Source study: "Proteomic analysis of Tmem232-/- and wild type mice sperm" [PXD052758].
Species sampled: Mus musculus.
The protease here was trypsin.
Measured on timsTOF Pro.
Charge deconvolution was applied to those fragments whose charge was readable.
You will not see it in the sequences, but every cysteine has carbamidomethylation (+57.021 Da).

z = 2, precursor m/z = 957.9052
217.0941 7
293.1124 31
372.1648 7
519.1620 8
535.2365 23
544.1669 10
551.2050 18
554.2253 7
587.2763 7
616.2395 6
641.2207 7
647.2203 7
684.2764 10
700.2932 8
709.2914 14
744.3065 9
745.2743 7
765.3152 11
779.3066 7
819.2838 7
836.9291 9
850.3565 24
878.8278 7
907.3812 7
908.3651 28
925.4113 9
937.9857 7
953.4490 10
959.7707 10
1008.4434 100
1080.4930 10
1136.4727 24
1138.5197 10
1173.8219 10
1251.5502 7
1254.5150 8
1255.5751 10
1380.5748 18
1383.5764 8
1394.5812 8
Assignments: y9+ at 1008.4434; y13+ at 1380.5748; b2+ +YE at 293.1124; b4+ +LE at 535.2365; b6+ +ED at 779.3066; b8+ +GA at 907.3812
Matches:
  YELEEDGAPFGEDSNSR (probable, 90%)
PTMs: none; Chemical formula: C80H115N21O34; Theoretical neutral mass: 1913.7915 Da; Backbone bonds with an ion: 4 of 16; From protein: Nardilysin (Nrdc, Q8BHG1)